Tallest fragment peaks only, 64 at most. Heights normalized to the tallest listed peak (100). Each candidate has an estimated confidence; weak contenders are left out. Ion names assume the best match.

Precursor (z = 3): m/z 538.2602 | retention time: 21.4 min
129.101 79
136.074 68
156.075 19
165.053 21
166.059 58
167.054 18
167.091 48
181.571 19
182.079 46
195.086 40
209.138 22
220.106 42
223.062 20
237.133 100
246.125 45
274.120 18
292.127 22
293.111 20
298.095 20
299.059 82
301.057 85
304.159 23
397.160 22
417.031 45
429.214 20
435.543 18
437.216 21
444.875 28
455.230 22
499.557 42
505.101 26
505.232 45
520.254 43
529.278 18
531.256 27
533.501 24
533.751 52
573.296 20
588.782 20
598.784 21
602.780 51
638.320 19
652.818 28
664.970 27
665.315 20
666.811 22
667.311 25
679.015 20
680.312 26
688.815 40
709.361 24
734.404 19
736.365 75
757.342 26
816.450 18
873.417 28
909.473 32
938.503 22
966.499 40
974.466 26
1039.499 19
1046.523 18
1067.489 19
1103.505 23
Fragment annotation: 182.079: y1 +Y, 736.365: y6, 873.417: y7 +H, 437.216: y7²⁺, 974.466: y8 +T, 1103.505: y9 +E, 688.815: y11²⁺ +C(cam)I, 757.342: y12²⁺ +H, 237.133: b2 +VH, 397.160: b3 +C(cam), 602.780: b10²⁺, 292.127: y2-H2O, 293.111: y2-NH3, 505.232: y4-H2O, 680.312: y11-NH3²⁺, 209.138: a2, 136.074: imm Y
Suggested sequence: VHC(cam)IETHGRNVQY [0.99]
Mods: carbamidomethylation on C3 | Molecular formula: C68H105N23O21S | Mass error: +0.7 ppm | Cleavages seen: 9 of 12 | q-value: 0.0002 | Order not shown by the fragments: G8-N10, V11-Q12

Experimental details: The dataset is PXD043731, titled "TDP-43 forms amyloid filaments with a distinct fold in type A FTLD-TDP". Biological source: Homo sapiens. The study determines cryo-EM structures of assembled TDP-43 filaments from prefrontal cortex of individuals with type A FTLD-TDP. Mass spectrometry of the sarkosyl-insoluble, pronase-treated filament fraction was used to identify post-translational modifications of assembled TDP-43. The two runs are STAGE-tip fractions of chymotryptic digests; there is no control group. Peptides were produced with chymotrypsin as the protease. Data were collected with HCD fragmentation on Orbitrap Eclipse.